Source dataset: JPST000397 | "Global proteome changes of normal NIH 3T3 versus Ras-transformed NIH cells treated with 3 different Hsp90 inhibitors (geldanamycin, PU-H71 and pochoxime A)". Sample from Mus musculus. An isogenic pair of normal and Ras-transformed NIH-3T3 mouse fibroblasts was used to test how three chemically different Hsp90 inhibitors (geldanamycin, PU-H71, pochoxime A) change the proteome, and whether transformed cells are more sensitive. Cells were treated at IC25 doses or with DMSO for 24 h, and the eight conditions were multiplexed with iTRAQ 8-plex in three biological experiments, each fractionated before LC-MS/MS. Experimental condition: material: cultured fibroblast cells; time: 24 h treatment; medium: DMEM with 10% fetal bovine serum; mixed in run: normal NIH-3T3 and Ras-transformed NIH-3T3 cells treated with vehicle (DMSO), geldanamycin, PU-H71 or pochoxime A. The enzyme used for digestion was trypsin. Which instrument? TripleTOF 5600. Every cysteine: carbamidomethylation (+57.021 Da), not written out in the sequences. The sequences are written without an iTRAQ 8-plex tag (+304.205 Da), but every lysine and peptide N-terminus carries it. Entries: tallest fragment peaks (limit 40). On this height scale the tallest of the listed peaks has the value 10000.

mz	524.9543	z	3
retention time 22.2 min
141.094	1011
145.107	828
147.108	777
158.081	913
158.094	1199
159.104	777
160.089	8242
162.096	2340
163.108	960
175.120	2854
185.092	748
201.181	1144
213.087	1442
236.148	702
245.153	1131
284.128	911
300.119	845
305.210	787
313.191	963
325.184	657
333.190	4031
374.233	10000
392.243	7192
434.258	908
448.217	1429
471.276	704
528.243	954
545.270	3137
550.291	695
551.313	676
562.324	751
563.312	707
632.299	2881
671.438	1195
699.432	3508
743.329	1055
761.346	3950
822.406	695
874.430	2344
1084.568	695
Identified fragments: y1+ at 175.120; y3+ at 333.190; y4+ at 448.217; y5+ at 545.270; y6+ at 632.299; y7+ at 761.346; y8+ at 874.430; y10+ at 1084.568; b1+ at 392.243; b4+ at 699.432; y1-NH3+ at 158.094; y5-NH3+ at 528.243; y7-H2O+ at 743.329; a4+ at 671.438; int(SP) at 185.092; int(PD) at 213.087; int(SPD) at 300.119
Top hit: SPPLLESPDASR (prob. 99%)
Mods: only the fixed ones
Molecular formula: C61[13C]7H113N18[15N]O23
Calculated monoisotopic mass: 1571.8462 Da
Explained intensity: 51%
Protein's organism: Mus musculus
Residues whose order the peaks leave open: P3-L4, A10-S11